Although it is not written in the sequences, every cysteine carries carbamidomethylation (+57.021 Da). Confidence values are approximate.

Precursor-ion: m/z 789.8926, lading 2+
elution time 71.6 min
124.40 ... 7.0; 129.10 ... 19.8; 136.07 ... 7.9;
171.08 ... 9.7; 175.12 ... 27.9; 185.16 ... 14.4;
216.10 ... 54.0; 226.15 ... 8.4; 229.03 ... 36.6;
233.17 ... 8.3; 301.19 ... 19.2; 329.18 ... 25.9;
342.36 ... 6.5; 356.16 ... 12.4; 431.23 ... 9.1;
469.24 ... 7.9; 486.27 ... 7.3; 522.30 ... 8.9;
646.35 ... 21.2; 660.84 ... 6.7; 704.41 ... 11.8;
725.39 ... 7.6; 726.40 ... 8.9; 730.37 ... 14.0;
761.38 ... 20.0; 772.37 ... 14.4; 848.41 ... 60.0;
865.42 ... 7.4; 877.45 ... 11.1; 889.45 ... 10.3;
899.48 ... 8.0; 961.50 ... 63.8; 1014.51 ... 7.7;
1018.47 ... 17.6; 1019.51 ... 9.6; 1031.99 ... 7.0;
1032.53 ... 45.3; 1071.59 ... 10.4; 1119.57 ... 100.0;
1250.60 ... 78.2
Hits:
#1 SGAIMSALSDTEIQR (confidence 0.99)
Molecular formula: C64H111N19O25S
Monoisotopic mass: 1577.7719 Da
Precursor mass error: -0.8 ppm
Matched intensity: 62%
Backbone bonds with an ion: 9 of 14
Neutral mass: 1577.771 Da
Assignments:
y(10)	1119.57
y(11)	1250.60
y(8)	961.50
y(7)	848.41
b(3)	216.10
y(9)	1032.53
y(1)	175.12
b(4)	329.18
y(5)	646.35
y(6)	761.38
a(4)	301.19

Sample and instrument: Species sampled: Homo sapiens. Sample details: material: frontal cortex; clinical group: Alzheimer's disease. The digest was prepared with trypsin. Mass spectrometer: Orbitrap Eclipse. Fragmentation method: HCD.